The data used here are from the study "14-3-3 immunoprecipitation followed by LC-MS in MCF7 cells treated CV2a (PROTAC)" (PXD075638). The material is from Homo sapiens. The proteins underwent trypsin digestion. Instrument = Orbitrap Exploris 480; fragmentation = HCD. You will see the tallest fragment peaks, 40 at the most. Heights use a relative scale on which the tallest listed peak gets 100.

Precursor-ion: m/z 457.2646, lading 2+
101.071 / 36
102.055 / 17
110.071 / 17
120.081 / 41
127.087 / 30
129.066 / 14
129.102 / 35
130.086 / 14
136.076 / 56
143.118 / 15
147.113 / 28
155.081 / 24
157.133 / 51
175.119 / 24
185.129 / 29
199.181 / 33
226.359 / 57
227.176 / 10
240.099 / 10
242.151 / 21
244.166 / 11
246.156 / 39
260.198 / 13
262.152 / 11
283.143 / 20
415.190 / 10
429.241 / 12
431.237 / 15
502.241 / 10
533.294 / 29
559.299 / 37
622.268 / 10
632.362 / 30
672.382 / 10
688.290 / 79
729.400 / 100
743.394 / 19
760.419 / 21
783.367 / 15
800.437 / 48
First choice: LAGLQQQR
Probability correct: 99%
Modifications: none
Molecular formula: C38H68N14O12
Monoisotopic mass: 912.5141 Da
Protein match: Histone deacetylase 7 (HDAC7, Q8WUI4)
Residues: 34-41
Peptide ends: one end was not made by the enzyme
Residues whose order the peaks leave open: none
Assigned peaks:
| m/z | ion |
|---|---|
| 729.400 | y6 |
| 157.133 | a2 |
| 800.437 | y7 |
| 559.299 | y4 |
| 101.071 | Q immonium |
| 185.129 | b2 |
| 175.119 | y1 |
| 242.151 | b3 |
| 431.237 | y3 |
| 672.382 | y5 |